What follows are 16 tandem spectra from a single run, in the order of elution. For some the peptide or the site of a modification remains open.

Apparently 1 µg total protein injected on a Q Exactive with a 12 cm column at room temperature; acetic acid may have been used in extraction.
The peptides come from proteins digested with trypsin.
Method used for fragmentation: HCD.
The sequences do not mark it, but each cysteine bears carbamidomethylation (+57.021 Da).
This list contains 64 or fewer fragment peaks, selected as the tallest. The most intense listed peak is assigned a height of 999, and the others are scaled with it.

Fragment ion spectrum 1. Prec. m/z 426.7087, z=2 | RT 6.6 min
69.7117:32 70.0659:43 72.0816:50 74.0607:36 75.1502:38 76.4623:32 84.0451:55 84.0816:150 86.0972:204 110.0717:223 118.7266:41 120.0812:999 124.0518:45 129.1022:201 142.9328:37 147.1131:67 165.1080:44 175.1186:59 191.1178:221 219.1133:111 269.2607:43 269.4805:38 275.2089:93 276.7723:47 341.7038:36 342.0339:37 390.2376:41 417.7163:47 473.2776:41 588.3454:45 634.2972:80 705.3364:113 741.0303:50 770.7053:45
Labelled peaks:
y1: 147.1131
y2: 275.2089
y3: 390.2376
y5: 634.2972
y6: 705.3364
b2: 219.1133
y1-H2O: 129.1022
a2: 191.1178
imm(E-H2O): 84.0451
imm(K-NH3): 84.0816
imm(F): 120.0812
Peptide matches:
  FAEDDKK | secure
Intensity explained: 62% | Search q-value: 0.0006

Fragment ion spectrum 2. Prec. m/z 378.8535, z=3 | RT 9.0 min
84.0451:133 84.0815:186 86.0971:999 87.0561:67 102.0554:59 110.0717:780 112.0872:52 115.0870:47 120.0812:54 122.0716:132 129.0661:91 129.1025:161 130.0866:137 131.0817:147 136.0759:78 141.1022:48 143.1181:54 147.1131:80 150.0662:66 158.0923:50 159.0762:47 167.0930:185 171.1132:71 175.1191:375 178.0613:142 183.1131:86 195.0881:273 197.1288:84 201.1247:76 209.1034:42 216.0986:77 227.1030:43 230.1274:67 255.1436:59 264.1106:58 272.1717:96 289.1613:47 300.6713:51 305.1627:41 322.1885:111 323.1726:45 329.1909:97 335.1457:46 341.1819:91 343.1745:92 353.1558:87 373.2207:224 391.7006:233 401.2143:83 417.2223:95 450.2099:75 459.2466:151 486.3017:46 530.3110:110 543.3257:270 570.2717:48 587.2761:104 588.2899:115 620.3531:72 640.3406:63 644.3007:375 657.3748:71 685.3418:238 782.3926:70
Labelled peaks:
y1: 175.1191
y2: 322.1885
y3: 459.2466
y3++: 230.1274
y4: 588.2899
y5: 685.3418
y5++: 343.1745
y6: 782.3926
y6++: 391.7006
b2: 195.0881
b4: 353.1558
b5: 450.2099
y1-NH3: 158.0923
y2-NH3: 305.1627
b3-H2O: 264.1106
b4-H2O: 335.1457
a2: 167.0930
imm(E-H2O): 84.0451
imm(E): 102.0554
imm(H): 110.0717
imm(R-NH3): 112.0872
imm(F): 120.0812
Peptide matches:
  GHSAPPEHFR | secure
Intensity explained: 40% | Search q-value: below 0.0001

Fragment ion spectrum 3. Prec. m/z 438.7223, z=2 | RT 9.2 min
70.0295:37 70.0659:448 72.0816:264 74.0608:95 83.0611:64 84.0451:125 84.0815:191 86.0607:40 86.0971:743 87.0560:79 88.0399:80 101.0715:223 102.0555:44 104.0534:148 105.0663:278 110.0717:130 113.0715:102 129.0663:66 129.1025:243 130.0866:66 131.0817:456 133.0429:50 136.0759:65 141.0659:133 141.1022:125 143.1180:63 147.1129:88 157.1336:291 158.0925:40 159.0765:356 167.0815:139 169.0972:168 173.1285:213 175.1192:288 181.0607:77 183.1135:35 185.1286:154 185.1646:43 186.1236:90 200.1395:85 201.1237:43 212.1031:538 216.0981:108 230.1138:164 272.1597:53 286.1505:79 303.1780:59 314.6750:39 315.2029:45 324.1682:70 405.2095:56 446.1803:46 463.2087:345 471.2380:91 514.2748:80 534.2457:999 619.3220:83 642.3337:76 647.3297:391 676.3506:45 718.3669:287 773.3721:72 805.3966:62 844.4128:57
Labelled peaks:
y1: 175.1192
y2: 303.1780
y3: 463.2087
y4: 534.2457
y5: 647.3297
y5++: 324.1682
y6: 718.3669
y7: 805.3966
b2: 159.0765
b3: 230.1138
y1-NH3: 158.0925
y2-NH3: 286.1505
y3-NH3: 446.1803
b2-H2O: 141.0659
b3-H2O: 212.1031
a2: 131.0817
internal AL-CO: 157.1336
internal AL: 185.1286
internal SAL: 272.1597
imm(Q-NH3): 84.0451
imm(L/I): 86.0971
imm(Q): 101.0715
imm(C(cam)): 133.0429
Peptide matches:
  ASALACQR | secure
Intensity explained: 58% | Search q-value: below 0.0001

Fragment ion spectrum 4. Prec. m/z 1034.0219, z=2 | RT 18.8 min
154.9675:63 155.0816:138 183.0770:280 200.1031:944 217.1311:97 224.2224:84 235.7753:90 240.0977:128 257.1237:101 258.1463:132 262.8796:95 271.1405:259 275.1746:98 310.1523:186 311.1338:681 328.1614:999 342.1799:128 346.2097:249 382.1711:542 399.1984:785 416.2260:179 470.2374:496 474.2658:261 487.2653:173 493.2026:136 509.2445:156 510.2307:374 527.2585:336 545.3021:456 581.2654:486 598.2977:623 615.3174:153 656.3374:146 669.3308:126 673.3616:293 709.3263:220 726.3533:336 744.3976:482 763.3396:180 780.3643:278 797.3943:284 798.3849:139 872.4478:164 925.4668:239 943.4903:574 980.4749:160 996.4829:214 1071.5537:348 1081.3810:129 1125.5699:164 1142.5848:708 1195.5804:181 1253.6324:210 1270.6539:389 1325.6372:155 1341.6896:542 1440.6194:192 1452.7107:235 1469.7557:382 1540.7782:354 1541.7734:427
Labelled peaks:
y2: 275.1746
y3: 346.2097
y4: 474.2658
y5: 545.3021
y6: 673.3616
y7: 744.3976
y8: 872.4478
y9: 943.4903
y10: 1071.5537
y11: 1142.5848
y12: 1270.6539
y13: 1341.6896
y14: 1469.7557
y15: 1540.7782
b2: 200.1031
b3: 328.1614
b4: 399.1984
b5: 527.2585
b6: 598.2977
b7: 726.3533
b8: 797.3943
b10: 996.4829
b12: 1195.5804
y2-NH3: 258.1463
y6-NH3: 656.3374
y11-NH3: 1125.5699
y12-NH3: 1253.6324
y14-NH3: 1452.7107
b2-NH3: 183.0770
b3-H2O: 310.1523
b3-NH3: 311.1338
b4-NH3: 382.1711
b5-H2O: 509.2445
b5-NH3: 510.2307
b6-NH3: 581.2654
b7-NH3: 709.3263
b8-NH3: 780.3643
internal QQ: 257.1237
internal AQA: 271.1405
y15 isotope: 1541.7734
Peptide matches:
  AQQAQAQAQAQAQAQAQAQK | secure
Intensity explained: 82% | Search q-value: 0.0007

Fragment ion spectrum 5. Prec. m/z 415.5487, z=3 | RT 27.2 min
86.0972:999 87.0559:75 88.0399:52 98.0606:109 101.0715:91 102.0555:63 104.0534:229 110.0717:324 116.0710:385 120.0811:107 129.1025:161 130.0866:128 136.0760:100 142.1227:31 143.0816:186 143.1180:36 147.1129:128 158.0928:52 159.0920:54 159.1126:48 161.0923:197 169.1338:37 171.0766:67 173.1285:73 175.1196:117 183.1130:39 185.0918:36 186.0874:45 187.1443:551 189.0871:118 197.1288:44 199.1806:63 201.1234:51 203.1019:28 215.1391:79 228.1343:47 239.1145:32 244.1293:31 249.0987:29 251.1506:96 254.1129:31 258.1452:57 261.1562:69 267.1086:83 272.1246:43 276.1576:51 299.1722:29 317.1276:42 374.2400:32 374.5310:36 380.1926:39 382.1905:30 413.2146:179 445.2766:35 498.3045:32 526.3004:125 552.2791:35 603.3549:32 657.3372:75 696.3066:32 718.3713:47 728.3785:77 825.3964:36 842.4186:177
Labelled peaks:
y1: 147.1129
y2: 276.1576
y3: 413.2146
y4: 526.3004
y5: 657.3372
y6: 728.3785
y7: 842.4186
b2: 189.0871
y1-H2O: 129.1025
y1-NH3: 130.0866
y2-H2O: 258.1452
y7-NH3: 825.3964
b2-H2O: 171.0766
b3-H2O: 272.1246
a2: 161.0923
internal NA-CO: 158.0928
internal TT-H2O: 185.0918
internal NA: 186.0874
internal TI-CO: 187.1443
internal TI-H2O: 197.1288
internal TT: 203.1019
internal TI: 215.1391
internal IN: 228.1343
internal HE-CO: 239.1145
internal HE-H2O: 249.0987
internal LH: 251.1506
internal HE: 267.1086
internal INA: 299.1722
internal NAM: 317.1276
internal LHE: 380.1926
internal MLH: 382.1905
imm(L/I): 86.0972
imm(N): 87.0559
imm(E): 102.0555
imm(M): 104.0534
imm(H): 110.0717
Peptide matches:
  STTINAMLHEK | secure
Intensity explained: 70% | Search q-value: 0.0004

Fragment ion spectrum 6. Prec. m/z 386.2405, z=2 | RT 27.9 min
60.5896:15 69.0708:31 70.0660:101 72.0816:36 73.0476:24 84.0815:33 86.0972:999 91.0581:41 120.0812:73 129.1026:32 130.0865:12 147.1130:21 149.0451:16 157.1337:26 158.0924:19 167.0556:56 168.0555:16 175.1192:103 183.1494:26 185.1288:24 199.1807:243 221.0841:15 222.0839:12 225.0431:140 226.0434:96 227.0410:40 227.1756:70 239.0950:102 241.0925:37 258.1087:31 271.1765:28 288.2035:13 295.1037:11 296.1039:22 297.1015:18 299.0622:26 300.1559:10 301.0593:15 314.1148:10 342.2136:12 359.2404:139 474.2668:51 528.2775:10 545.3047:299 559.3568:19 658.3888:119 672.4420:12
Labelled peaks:
y1: 175.1192
y2: 288.2035
y3: 359.2404
y4: 474.2668
y5: 545.3047
y6: 658.3888
b2: 227.1756
y1-NH3: 158.0924
y2-NH3: 271.1765
y3-NH3: 342.2136
y5-NH3: 528.2775
a2: 199.1807
internal LA-CO: 157.1337
internal LA: 185.1288
internal ADA: 258.1087
internal LAD: 300.1559
imm(L/I): 86.0972
Peptide matches:
  ILADALR | secure
Intensity explained: 67% | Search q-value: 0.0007

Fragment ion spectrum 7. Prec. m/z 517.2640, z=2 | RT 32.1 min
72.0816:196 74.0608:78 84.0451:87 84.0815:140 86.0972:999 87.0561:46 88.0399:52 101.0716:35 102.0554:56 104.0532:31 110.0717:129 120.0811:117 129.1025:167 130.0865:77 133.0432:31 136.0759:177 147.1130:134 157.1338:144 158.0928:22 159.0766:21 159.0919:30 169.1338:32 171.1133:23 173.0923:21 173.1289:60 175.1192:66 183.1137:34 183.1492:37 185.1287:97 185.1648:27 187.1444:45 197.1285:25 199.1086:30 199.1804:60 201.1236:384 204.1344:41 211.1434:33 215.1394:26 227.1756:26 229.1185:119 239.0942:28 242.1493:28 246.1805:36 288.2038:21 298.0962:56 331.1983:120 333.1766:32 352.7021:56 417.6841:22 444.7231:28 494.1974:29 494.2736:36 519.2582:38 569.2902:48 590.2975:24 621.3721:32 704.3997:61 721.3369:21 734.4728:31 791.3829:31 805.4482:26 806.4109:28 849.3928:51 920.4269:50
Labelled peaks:
y1: 147.1130
y2: 204.1344
y3: 333.1766
y4: 519.2582
y5: 590.2975
y6: 721.3369
y8: 849.3928
y9: 920.4269
b2: 185.1287
b3: 242.1493
y1-H2O: 129.1025
y1-NH3: 130.0865
a2: 157.1338
imm(E-H2O): 84.0451
imm(K-NH3): 84.0815
imm(L/I): 86.0972
imm(E): 102.0554
imm(M): 104.0532
imm(W): 159.0919
Peptide matches:
  IAGAMAWEGK | secure
Intensity explained: 46% | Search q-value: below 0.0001

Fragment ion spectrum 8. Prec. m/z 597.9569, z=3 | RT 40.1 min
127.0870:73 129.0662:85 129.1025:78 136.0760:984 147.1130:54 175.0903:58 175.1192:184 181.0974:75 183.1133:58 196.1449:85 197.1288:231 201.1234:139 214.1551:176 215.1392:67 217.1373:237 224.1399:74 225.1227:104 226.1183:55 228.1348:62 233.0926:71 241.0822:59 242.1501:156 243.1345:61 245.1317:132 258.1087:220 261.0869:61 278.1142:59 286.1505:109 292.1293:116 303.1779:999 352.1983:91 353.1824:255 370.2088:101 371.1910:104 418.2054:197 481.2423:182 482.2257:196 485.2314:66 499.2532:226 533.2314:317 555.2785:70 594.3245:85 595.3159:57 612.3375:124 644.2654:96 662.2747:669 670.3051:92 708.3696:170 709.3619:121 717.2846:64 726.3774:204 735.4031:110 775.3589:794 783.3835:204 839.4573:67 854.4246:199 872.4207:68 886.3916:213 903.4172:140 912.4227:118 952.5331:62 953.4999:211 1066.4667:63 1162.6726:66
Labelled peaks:
y1: 175.1192
y2: 303.1779
y3: 418.2054
y4: 533.2314
y5: 662.2747
y6: 775.3589
y7: 903.4172
b2: 242.1501
b3: 370.2088
b4: 499.2532
b5: 612.3375
b6: 726.3774
y2-NH3: 286.1505
y5-H2O: 644.2654
y7-NH3: 886.3916
b2-H2O: 224.1399
b2-NH3: 225.1227
b3-H2O: 352.1983
b3-NH3: 353.1824
b4-H2O: 481.2423
b4-NH3: 482.2257
b5-H2O: 594.3245
b6-H2O: 708.3696
b7-NH3: 872.4207
a2: 214.1551
internal EL-CO: 215.1392
internal LN: 228.1348
internal EL: 243.1345
internal QE: 258.1087
internal NY: 278.1142
internal YQ: 292.1293
internal IQE: 371.1910
imm(Y): 136.0760
Peptide matches:
  QIQELNYQLEDDQR | secure
Intensity explained: 71% | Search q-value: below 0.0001

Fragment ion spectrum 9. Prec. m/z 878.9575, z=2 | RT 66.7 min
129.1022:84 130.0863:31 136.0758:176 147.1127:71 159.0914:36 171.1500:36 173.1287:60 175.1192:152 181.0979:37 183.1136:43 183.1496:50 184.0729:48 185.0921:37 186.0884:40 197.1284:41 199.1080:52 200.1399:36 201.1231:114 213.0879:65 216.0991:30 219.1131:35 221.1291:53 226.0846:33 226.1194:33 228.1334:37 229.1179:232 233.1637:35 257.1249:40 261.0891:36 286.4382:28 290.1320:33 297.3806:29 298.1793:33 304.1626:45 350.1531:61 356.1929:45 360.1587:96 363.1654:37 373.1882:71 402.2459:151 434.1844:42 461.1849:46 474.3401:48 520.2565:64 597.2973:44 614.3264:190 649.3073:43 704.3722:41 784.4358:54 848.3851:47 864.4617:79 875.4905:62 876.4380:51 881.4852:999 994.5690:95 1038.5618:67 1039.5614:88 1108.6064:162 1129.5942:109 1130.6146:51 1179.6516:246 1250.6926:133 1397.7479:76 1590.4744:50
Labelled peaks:
y1: 175.1192
y3: 402.2459
y5: 614.3264
y7: 784.4358
y8: 881.4852
y9: 994.5690
y10: 1108.6064
y11: 1179.6516
y12: 1250.6926
y13: 1397.7479
b2: 229.1179
b3: 360.1587
b6: 649.3073
b8: 876.4380
y5-NH3: 597.2973
y8-NH3: 864.4617
a2: 201.1231
internal PD-CO: 185.0921
internal AN: 186.0884
internal NL-CO: 200.1399
internal PD: 213.0879
internal FA: 219.1131
internal NL: 228.1334
internal AAN: 257.1249
internal EM: 261.0891
internal MFA: 350.1531
Peptide matches:
  VEMFAANLPGLPDNIR | secure
Intensity explained: 62% | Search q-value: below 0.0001

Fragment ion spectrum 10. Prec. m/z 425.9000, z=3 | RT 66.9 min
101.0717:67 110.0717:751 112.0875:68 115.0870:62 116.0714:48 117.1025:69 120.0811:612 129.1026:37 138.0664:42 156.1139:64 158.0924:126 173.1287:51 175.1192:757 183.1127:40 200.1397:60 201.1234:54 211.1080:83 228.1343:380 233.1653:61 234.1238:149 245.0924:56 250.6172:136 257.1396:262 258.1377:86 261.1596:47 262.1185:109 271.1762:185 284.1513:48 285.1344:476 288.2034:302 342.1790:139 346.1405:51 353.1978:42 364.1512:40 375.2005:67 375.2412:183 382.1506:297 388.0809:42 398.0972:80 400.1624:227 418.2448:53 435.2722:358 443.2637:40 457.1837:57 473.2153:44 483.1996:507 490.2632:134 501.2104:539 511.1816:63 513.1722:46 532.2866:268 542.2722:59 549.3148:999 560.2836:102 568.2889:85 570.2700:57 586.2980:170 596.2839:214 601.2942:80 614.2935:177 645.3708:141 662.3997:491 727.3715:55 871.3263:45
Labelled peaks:
y1: 175.1192
y2: 288.2034
y3: 435.2722
y4: 549.3148
y5: 662.3997
b2: 285.1344
b3: 400.1624
b4: 501.2104
b5: 614.2935
b6: 727.3715
y1-NH3: 158.0924
y2-NH3: 271.1762
y3-NH3: 418.2448
y4-NH3: 532.2866
y5-NH3: 645.3708
b3-H2O: 382.1506
b4-H2O: 483.1996
b5-H2O: 596.2839
a2: 257.1396
a4: 473.2153
a5: 586.2980
internal LN-CO: 200.1397
internal LN: 228.1343
internal FL-CO: 233.1653
internal NF-CO: 234.1238
internal FL: 261.1596
internal NF: 262.1185
internal FDT-H2O: 346.1405
internal FDT: 364.1512
internal LNF: 375.2005
imm(H): 110.0717
imm(R-NH3): 112.0875
imm(F): 120.0811
Peptide matches:
  HFDTILNFLR | secure
Intensity explained: 80% | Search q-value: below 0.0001

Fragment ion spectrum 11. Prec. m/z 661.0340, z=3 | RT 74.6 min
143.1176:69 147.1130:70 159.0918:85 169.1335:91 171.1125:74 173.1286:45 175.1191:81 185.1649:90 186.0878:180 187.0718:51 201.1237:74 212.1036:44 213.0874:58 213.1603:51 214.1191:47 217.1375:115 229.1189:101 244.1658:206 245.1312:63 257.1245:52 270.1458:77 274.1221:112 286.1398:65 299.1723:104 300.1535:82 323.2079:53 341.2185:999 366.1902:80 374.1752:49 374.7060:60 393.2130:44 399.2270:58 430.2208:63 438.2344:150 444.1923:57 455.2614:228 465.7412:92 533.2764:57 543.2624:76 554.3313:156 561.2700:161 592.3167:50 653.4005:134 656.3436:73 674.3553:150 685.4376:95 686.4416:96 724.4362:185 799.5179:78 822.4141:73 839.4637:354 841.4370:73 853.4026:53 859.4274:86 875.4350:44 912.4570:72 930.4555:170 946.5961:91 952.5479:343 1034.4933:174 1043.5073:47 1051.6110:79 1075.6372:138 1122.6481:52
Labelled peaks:
y1: 147.1130
y2: 244.1658
y3: 341.2185
y3++: 171.1125
y4: 455.2614
y5: 554.3313
y6: 653.4005
y7: 724.4362
y8: 839.4637
y9: 952.5479
y10: 1051.6110
y11: 1122.6481
b2: 274.1221
b5: 561.2700
b6: 674.3553
b8: 859.4274
y3-H2O: 323.2079
y4-NH3: 438.2344
b4-H2O: 444.1923
b5-H2O: 543.2624
b6-H2O: 656.3436
b9-H2O: 912.4570
a5: 533.2764
internal TV-CO: 173.1286
internal VL-CO: 185.1649
internal GQ: 186.0878
internal DA: 187.0718
internal TV: 201.1237
internal NP: 212.1036
internal VL: 213.1603
internal VN: 214.1191
internal ID: 229.1189
internal GQA: 257.1245
internal DAV: 286.1398
internal LGQ: 299.1723
internal IDA: 300.1535
internal AVID: 399.2270
Peptide matches:
  LCSTVLGQAVIDAVVNPPK | secure
Intensity explained: 69% | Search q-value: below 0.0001

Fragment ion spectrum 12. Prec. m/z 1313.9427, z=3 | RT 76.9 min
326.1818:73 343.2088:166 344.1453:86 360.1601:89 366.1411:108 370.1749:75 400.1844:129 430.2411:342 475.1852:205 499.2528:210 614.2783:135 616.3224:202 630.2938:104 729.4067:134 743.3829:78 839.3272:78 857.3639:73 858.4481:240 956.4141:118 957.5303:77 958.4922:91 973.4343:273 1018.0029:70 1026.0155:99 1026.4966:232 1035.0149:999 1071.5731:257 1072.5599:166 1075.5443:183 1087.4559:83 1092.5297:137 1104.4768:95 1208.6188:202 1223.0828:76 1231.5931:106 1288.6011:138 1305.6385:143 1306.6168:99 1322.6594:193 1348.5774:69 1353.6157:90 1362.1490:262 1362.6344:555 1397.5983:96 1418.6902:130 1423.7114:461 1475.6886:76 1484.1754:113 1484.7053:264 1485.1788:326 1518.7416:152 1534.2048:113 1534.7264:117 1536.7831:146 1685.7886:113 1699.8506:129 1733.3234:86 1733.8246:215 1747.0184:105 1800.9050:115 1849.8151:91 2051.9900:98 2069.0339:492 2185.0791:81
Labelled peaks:
y3: 343.2088
y4: 430.2411
y5: 616.3224
y6: 729.4067
y7: 858.4481
y8: 957.5303
y9: 1071.5731
y10: 1208.6188
y11: 1322.6594
y12: 1423.7114
y13: 1536.7831
y14: 1699.8506
y15: 1800.9050
y18: 2069.0339
y18++: 1035.0149
y19++: 1092.5297
y22++: 1288.6011
y23++: 1362.1490
y24++: 1418.6902
y25++: 1484.1754
y30++: 1733.3234
b3: 360.1601
b4: 475.1852
b9: 973.4343
b10: 1104.4768
y3-NH3: 326.1818
y11-NH3: 1305.6385
y18-NH3: 2051.9900
y18-H2O++: 1026.0155
y18-NH3++: 1026.4966
y23-NH3++: 1353.6157
y25-NH3++: 1475.6886
b9-NH3: 956.4141
b10-NH3: 1087.4559
internal LDD: 344.1453
internal PGNT: 370.1749
internal PTSN: 400.1844
internal PTSNV: 499.2528
internal PTSNVM: 630.2938
y30++ isotope: 1733.8246
Peptide matches:
  MLDDPTSNVMIFDNYDPGNTYITNHNVELWSPAR | secure
Intensity explained: 69% | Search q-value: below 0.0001

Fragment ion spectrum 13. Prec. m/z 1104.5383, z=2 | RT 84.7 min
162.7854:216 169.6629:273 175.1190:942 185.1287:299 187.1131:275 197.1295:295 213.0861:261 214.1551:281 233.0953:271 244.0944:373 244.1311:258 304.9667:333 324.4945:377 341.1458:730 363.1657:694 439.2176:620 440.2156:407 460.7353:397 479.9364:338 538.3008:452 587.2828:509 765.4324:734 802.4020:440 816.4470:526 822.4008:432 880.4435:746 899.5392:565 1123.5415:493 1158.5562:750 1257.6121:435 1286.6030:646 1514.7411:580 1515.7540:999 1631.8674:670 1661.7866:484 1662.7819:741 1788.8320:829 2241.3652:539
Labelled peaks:
y1: 175.1190
y7: 822.4008
y10: 1123.5415
y11: 1286.6030
y14: 1661.7866
b3: 363.1657
b16-NH3: 1788.8320
y14 isotope: 1662.7819
Peptide matches:
  AYQIAFDLYETASQGFLDR | probable
Intensity explained: 27% | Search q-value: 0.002

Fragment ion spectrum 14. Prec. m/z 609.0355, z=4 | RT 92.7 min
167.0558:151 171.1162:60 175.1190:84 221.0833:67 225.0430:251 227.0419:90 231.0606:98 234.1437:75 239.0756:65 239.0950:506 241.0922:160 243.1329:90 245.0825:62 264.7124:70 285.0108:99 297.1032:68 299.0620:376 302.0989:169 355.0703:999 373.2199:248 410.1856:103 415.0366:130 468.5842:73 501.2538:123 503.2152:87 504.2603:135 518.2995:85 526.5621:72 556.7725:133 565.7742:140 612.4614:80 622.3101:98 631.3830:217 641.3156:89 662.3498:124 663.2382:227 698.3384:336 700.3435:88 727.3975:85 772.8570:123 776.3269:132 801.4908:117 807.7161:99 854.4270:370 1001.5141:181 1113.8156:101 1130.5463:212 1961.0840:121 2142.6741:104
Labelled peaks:
y1: 175.1190
y3: 373.2199
y4: 504.2603
y5: 641.3156
y6: 698.3384
y8: 854.4270
y9: 1001.5141
y9++: 501.2538
y10: 1130.5463
y10++: 565.7742
y11++: 622.3101
y14++: 772.8570
b4: 503.2152
b5: 663.2382
b6: 776.3269
y10-H2O++: 556.7725
internal DDA: 302.0989
Peptide matches:
  QWGMCLLDDAIEFGVGHMPTR | secure
Intensity explained: 37% | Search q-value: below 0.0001

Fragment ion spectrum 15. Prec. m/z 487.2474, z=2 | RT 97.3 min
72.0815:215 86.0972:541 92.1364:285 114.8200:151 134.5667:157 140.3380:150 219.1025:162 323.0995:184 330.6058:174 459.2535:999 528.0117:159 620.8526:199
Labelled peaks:
y3: 459.2535
imm(V): 72.0815
Peptide matches:
  SAEQVFHR | uncertain

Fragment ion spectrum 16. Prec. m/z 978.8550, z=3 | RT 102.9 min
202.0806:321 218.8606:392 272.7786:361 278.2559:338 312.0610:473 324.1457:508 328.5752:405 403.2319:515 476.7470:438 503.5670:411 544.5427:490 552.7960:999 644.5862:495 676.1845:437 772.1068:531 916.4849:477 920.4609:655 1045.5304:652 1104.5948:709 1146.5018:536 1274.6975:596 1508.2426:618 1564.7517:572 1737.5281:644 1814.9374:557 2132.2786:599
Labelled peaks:
y4: 403.2319
y8: 916.4849
y9: 1045.5304
b2: 324.1457
b8: 920.4609
b10: 1104.5948
b10++: 552.7960
b12: 1274.6975
Peptide matches:
  WHPLASDLLAVALSNSTIELWDVANAK | probable
Intensity explained: 37% | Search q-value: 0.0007